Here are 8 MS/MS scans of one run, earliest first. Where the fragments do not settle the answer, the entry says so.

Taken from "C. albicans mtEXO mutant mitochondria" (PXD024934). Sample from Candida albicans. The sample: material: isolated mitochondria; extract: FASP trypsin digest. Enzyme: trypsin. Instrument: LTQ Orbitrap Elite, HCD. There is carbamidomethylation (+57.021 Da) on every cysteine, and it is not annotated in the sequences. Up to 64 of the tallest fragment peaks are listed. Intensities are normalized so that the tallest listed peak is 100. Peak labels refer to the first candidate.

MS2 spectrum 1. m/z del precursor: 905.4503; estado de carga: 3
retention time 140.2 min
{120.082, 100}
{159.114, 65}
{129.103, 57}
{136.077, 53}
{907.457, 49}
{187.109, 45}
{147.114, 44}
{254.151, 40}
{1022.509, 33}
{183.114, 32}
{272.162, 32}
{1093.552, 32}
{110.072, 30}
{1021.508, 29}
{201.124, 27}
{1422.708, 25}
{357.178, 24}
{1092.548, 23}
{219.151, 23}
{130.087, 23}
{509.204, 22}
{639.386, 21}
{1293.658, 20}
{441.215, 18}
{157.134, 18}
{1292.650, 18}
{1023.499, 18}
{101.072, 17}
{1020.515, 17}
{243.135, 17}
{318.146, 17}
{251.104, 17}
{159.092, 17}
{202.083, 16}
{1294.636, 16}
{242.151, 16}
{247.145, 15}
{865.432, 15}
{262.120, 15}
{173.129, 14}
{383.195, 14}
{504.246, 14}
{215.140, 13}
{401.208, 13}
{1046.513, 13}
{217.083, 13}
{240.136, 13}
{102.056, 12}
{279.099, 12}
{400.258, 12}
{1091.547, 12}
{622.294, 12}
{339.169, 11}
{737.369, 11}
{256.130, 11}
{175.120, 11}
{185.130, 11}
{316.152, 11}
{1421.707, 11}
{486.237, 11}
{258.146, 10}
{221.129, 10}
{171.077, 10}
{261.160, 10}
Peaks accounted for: y1 at 147.114 | y5 at 639.386 | y18++ at 1046.513 | b2 at 187.109 | b10 at 1023.499 | y1-H2O at 129.103 | y1-NH3 at 130.087 | b3-H2O at 256.130 | b4-H2O at 357.178 | b5-H2O at 504.246 | a2 at 159.114 | internal VTD at 316.152 | E immonium at 102.056 | H immonium at 110.072 | F immonium at 120.082 | Y immonium at 136.077
Proposed peptide: SVSTFVTDVSSDEYNETLVHELIK picked at isotope +2 [60%]
Neutral mass: 2713.329 Da (M+2 peak)

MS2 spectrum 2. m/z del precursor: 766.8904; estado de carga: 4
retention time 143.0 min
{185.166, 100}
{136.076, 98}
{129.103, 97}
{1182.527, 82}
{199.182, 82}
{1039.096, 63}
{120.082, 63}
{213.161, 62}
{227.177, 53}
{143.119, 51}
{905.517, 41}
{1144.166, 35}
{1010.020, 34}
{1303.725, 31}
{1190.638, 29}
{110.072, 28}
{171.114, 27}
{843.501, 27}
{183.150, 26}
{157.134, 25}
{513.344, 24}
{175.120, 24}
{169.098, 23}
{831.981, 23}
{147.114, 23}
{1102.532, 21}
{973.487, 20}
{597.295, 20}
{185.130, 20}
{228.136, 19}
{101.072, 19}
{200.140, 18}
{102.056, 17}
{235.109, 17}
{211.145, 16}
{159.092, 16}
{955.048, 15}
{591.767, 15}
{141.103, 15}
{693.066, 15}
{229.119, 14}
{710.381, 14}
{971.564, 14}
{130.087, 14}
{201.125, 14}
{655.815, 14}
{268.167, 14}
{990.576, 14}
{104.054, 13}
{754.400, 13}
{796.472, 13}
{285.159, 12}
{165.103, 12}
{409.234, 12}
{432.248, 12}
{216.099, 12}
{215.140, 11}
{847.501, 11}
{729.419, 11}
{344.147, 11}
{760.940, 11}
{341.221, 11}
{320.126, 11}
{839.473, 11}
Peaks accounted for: y1 at 175.120 | y10 at 1182.527 | y10++ at 591.767 | y11++ at 655.815 | b2 at 213.161 | a2 at 185.166 | internal ILN at 341.221 | Q immonium at 101.072 | E immonium at 102.056 | M immonium at 104.054 | H immonium at 110.072 | F immonium at 120.082 | Y immonium at 136.076
Proposed peptide: IVILNDVHVDIMDYIKPATCSESQFR picked at isotope +1 [45%] / IVILN[Deamidated]DVHVDIMDYIKPATCSESQFR [15%]
Neutral mass: 3063.532 Da (M+1 peak)

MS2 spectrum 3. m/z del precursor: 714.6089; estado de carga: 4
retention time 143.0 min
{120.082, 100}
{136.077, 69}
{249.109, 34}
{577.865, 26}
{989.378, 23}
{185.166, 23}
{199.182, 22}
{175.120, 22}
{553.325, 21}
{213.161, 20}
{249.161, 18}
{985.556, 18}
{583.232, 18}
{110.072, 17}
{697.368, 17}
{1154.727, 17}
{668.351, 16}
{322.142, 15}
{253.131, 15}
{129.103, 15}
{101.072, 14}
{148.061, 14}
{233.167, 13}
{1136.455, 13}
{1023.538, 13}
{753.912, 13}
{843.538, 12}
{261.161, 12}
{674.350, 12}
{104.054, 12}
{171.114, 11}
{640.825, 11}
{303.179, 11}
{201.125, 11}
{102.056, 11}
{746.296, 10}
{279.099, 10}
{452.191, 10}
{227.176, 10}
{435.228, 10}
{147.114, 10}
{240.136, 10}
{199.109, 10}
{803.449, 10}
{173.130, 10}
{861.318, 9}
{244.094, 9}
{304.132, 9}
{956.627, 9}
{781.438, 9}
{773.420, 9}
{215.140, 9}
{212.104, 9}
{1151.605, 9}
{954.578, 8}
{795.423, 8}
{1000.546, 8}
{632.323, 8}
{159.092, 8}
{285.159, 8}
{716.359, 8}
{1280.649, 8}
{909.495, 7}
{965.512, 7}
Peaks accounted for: y1 at 175.120 | y2 at 303.179 | y4 at 553.325 | y5 at 668.351 | y6 at 781.438 | y7 at 909.495 | y8 at 1023.538 | y9 at 1151.605 | y10 at 1280.649 | y10++ at 640.825 | y11++ at 697.368 | y12++ at 753.912 | y13++ at 803.449 | b4 at 452.191 | b5 at 583.232 | b6 at 746.296 | b7 at 861.318 | b8 at 989.378 | b9 at 1136.455 | internal LV-CO at 185.166 | internal LL-CO at 199.182 | internal LV at 213.161 | internal LL at 227.176 | internal FL-CO at 233.167 | internal NE at 244.094 | internal FL at 261.161 | internal YD at 279.099 | Q immonium at 101.072 | E immonium at 102.056 | M immonium at 104.054 | H immonium at 110.072 | F immonium at 120.082 | Y immonium at 136.077
Proposed peptide: HANEMYDQFLVLLEQNQIDHIQR picked at isotope +1 [99%]
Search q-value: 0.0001 | Neutral mass: 2854.406 Da (M+1 peak)

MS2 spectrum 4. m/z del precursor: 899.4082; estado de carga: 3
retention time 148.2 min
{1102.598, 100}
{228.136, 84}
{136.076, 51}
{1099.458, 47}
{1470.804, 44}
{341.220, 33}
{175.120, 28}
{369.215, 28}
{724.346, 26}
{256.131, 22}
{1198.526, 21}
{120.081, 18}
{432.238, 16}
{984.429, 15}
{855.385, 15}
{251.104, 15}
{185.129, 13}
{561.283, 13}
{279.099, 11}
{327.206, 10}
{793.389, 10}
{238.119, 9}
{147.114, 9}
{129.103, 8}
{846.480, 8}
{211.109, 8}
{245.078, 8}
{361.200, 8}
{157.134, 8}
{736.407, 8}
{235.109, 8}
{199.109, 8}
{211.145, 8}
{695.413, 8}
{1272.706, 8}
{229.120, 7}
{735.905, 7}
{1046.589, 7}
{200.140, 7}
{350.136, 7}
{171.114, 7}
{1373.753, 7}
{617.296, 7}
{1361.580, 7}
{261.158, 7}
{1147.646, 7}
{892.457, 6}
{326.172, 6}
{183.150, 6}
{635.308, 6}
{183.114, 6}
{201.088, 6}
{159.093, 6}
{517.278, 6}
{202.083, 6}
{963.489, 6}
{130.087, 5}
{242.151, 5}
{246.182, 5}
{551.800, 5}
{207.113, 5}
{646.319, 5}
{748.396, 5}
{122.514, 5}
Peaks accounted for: y1 at 175.120 | y2 at 361.200 | y3 at 432.238 | y4 at 561.283 | y5 at 724.346 | y6 at 855.385 | y7 at 984.429 | y8 at 1099.458 | y9 at 1198.526 | y10 at 1361.580 | b2 at 185.129 | b6 at 635.308 | b7 at 748.396 | b6-H2O at 617.296 | a2 at 157.134 | internal DSF at 350.136 | F immonium at 120.081 | Y immonium at 136.076 | W immonium at 159.093
Proposed peptide: LATDSFLQGSNSNYVDEMYEAWR [99%]
Precursor mass error: +6.2 ppm | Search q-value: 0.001 | Neutral mass: 2695.203 Da

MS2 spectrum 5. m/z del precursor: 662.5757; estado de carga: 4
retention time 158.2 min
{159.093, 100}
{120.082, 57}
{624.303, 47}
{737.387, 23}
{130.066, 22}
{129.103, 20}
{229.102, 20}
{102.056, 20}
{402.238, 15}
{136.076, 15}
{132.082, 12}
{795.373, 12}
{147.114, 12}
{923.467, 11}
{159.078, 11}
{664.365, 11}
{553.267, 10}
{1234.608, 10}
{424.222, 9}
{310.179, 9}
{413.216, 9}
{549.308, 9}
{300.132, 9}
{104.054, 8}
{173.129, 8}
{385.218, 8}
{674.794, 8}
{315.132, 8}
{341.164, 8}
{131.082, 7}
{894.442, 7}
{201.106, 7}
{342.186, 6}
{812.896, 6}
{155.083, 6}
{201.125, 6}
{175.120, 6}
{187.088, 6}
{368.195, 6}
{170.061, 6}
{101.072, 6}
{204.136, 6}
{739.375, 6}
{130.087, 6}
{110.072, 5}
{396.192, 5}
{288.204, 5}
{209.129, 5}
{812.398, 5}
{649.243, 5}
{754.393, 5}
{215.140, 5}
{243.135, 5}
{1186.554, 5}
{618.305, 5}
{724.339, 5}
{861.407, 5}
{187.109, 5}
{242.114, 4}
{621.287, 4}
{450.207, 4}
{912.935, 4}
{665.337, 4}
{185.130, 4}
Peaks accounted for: y1 at 147.114 | y2 at 310.179 | y3 at 424.222 | y4 at 553.267 | y5 at 624.303 | y6 at 737.387 | y7 at 923.467 | b2 at 159.078 | b8 at 861.407 | y1-H2O at 129.103 | y1-NH3 at 130.087 | b3-H2O at 242.114 | a2 at 131.082 | internal LA at 185.130 | internal EI-CO at 215.140 | internal EI at 243.135 | internal AEN at 315.132 | E immonium at 102.056 | M immonium at 104.054 | F immonium at 120.082 | Y immonium at 136.076 | W immonium at 159.093
Proposed peptide: TGTEMEIVKEESFLEWLAENYK picked at isotope +1 [90%]
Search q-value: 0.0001 | Neutral mass: 2646.274 Da (M+1 peak)

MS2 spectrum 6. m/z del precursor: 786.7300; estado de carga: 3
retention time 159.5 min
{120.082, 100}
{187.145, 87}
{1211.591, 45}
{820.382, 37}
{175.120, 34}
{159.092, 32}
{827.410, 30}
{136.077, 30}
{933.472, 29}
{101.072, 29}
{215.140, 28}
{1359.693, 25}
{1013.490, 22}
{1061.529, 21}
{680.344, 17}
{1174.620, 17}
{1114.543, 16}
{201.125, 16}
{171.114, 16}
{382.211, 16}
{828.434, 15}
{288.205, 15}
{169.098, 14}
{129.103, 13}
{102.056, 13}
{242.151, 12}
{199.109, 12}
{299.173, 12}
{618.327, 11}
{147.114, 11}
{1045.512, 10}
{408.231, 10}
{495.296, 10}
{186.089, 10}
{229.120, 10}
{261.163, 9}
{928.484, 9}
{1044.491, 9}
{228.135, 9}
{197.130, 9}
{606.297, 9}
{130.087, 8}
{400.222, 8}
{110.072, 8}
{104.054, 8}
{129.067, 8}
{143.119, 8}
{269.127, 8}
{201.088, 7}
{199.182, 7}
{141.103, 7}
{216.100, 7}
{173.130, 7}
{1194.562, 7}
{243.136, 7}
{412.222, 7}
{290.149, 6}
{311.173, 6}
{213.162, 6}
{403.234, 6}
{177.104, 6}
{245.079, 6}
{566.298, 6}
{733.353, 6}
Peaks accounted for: y1 at 175.120 | y2 at 290.149 | y3 at 403.234 | y4 at 566.298 | y5 at 680.344 | y6 at 827.410 | y7 at 1013.490 | y8 at 1114.543 | y9 at 1211.591 | y9++ at 606.297 | b2 at 215.140 | b9 at 928.484 | y9-NH3 at 1194.562 | b2-H2O at 197.130 | b4-H2O at 412.222 | a2 at 187.145 | internal AP-CO at 141.103 | internal AP at 169.098 | internal PT-CO at 171.114 | internal SL-CO at 173.130 | internal QG at 186.089 | internal PT at 199.109 | internal AE at 201.088 | internal SL at 201.125 | internal QS at 216.100 | internal ID at 229.120 | internal LQ at 242.151 | internal QSLA at 400.222 | Q immonium at 101.072 | E immonium at 102.056 | F immonium at 120.082 | Y immonium at 136.077 | W immonium at 159.092
Proposed peptide: TLQSLAEQGFAPTWFNYIDR picked at isotope +1 [99%]
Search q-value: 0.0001 | Neutral mass: 2357.168 Da (M+1 peak)

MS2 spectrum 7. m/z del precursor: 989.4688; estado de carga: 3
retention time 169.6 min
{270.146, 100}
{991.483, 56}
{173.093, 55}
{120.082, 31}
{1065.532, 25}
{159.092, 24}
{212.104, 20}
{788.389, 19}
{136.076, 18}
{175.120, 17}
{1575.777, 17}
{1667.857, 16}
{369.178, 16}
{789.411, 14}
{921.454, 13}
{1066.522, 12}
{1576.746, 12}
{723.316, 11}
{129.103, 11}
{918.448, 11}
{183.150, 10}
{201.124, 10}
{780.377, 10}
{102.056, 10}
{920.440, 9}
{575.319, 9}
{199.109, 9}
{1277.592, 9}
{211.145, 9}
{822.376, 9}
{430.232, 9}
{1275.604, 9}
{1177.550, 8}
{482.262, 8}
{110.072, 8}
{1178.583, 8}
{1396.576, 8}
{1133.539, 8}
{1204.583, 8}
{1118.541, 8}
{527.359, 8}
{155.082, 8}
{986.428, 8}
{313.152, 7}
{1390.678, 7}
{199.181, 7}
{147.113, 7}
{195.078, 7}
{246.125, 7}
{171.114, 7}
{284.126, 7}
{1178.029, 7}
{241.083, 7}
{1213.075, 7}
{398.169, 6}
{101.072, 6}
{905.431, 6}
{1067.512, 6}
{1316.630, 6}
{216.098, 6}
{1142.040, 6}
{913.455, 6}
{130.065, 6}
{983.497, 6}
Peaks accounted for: y2 at 173.093 | y3 at 270.146 | y9 at 905.431 | y11 at 1133.539 | y12 at 1204.583 | y13 at 1275.604 | b2 at 199.109 | b10 at 1118.541 | b14 at 1576.746 | y2-H2O at 155.082 | a2 at 171.114 | Q immonium at 101.072 | E immonium at 102.056 | F immonium at 120.082
Proposed peptide: TPLNSFTEVEEESIDAADIVDASQLPPG, carrying a sodium ion in place of a proton (+21.982 Da) at an undetermined site [40%]
Neutral mass: 2965.385 Da

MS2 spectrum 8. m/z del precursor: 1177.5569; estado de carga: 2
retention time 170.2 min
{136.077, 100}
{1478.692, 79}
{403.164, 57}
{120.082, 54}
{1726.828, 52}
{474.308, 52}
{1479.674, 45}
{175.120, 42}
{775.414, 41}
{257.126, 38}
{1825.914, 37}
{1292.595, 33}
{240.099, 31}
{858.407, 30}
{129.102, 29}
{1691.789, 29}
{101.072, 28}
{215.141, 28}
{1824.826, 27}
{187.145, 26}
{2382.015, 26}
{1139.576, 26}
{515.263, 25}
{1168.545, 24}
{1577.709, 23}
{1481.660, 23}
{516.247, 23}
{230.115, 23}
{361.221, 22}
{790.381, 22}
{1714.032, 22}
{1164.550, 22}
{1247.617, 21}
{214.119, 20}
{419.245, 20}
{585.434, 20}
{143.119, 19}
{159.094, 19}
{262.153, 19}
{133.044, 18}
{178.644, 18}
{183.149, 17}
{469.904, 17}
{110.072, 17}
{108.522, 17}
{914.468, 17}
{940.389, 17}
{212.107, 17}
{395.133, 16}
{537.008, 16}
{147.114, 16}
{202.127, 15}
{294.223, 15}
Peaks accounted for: y1 at 175.120 | y2 at 262.153 | y3 at 361.221 | y4 at 474.308 | y6 at 775.414 | y10 at 1292.595 | y11 at 1478.692 | y13 at 1691.789 | b2 at 257.126 | b2-NH3 at 240.099 | b3-NH3 at 403.164 | b4-H2O at 515.263 | b4-NH3 at 516.247 | b7-NH3 at 858.407 | a1 at 101.072 | parent-NH3++ at 1168.545 | internal NV at 214.119 | C(cam) immonium at 133.044 | Y immonium at 136.077 | W immonium at 159.094
Proposed peptide: QQYLENVWECIDWDIVSR picked at isotope +1 [99%]
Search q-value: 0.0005 | Neutral mass: 2353.099 Da (M+1 peak)